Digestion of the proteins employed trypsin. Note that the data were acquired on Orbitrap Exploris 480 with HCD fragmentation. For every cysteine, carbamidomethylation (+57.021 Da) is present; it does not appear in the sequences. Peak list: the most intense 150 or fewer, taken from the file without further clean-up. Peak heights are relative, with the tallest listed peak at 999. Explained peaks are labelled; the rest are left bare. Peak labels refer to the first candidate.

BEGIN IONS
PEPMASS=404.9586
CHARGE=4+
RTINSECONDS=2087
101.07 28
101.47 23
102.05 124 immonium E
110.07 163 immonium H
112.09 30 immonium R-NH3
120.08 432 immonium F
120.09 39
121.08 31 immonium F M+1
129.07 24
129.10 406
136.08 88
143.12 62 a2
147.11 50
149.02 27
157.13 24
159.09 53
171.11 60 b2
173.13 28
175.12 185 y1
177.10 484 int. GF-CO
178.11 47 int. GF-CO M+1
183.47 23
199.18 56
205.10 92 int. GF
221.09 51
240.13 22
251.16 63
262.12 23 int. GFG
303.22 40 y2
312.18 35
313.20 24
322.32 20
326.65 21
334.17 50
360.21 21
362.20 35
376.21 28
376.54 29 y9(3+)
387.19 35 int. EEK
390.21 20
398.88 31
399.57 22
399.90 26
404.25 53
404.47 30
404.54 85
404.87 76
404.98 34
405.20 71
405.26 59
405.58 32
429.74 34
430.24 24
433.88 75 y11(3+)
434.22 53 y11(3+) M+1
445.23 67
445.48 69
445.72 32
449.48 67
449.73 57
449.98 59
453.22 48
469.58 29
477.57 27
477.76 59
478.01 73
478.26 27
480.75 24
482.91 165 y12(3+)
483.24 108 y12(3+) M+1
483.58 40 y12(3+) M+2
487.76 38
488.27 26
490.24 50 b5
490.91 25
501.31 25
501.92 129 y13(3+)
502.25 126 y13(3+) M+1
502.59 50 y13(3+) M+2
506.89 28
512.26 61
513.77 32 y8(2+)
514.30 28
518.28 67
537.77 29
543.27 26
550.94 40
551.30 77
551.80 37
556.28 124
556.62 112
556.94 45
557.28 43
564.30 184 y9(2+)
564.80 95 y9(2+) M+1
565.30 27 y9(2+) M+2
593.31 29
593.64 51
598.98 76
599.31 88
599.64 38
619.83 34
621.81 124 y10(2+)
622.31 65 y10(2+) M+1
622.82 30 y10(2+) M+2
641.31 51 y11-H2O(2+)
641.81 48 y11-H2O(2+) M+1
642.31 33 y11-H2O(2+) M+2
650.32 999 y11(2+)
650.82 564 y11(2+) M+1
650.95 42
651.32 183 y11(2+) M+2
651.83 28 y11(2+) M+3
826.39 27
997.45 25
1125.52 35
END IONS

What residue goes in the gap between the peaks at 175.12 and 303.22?
That is a gap of 128.10, so it matches lysine (K) (residue mass 128.09).

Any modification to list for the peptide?
No, nothing to report.

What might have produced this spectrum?
LGFGDTARTHEEKR
Estimated confidence: secure

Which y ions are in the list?
y1, y2, y8, y9, y10, y11, y12 and y13.

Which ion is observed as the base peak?
At m/z 650.32 the ion is y11(2+), which denotes the last 11 residues (GDTARTHEEKR), charge 2+.

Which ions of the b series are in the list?
b2 and b5.